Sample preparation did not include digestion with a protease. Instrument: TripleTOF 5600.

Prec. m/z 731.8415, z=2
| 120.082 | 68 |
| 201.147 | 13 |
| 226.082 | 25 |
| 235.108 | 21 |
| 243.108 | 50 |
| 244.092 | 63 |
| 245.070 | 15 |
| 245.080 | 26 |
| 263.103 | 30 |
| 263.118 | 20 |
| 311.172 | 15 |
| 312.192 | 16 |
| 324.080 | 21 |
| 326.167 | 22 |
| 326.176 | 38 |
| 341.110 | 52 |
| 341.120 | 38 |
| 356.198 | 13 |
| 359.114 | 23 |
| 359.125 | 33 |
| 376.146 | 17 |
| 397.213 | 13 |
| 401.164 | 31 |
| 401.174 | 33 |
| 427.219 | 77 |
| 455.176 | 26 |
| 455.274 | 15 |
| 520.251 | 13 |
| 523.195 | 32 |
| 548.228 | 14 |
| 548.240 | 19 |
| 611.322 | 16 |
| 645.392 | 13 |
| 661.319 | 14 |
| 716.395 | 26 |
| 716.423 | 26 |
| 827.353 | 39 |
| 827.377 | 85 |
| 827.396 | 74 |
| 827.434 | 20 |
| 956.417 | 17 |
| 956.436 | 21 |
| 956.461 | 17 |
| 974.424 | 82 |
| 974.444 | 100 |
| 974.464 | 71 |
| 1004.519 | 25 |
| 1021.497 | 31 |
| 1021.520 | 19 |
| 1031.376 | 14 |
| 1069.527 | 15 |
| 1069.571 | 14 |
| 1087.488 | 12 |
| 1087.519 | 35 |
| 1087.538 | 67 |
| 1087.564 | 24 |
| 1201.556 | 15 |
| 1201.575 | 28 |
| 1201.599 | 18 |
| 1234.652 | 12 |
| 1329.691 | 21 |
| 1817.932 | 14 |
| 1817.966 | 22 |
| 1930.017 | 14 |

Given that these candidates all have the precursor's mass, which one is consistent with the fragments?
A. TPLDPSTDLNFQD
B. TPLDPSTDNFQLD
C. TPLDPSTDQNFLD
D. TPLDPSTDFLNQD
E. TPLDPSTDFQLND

Result: D, TPLDPSTDFLNQD.

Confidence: 99%
What each peak is: 376.146 (y3) | 312.192 (b3) | 427.219 (b4) | 827.377 (b8) | 974.444 (b9) | 1087.538 (b10) | 1201.575 (b11) | 244.092 (y2-H2O) | 245.080 (y2-NH3) | 956.436 (b9-H2O) | 1069.527 (b10-H2O) | 401.164 (int(DPST)) | 661.319 (int(PSTDFL)) | 120.082 (immonium F)